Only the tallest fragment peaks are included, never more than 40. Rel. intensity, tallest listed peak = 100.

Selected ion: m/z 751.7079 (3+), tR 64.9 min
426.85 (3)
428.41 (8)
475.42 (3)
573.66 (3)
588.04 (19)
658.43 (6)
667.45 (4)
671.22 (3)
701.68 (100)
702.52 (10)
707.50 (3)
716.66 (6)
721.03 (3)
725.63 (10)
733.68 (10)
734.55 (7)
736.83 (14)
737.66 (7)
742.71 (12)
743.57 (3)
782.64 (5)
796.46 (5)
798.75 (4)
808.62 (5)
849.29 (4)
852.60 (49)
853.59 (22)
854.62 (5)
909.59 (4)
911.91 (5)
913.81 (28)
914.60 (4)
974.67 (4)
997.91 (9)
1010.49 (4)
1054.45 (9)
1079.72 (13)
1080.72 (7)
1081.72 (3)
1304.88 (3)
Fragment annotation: 426.85 is b7^2; 428.41 is y4; 475.42 is b8^2; 588.04 is b10^2; 658.43 is b5; 667.45 is y6-18; 701.68 is y13^2; 736.83 is b13^2; 782.64 is y7; 798.75 is y15^2; 849.29 is b15^2; 852.60 is b7; 853.59 is y8; 854.62 is y8 M+1; 913.81 is b16^2; 997.91 is b18^2; 1054.45 is b19^2; 1079.72 is y10; 1080.72 is y10 M+1; 1304.88 is y12
Top candidate: TC[Propionamide]RPEGHPPQPEAPQEPALK
Assignment confidence: 70%
Not ruled out: none of these [30%]
Measured neutral mass: 2252.102 Da

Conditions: The biological source of the sample is Homo sapiens. Recorded for this sample: material: carotid atherosclerotic plaque tissue; clinical group: carotid atherosclerosis; method: SDS-PAGE in-gel tryptic digest, label-free LC-MS/MS; fraction: gel band 2. Proteins were cut into peptides with trypsin. Fragmentation mode: CID. Expect fragment mass errors of up to 0.5 m/z.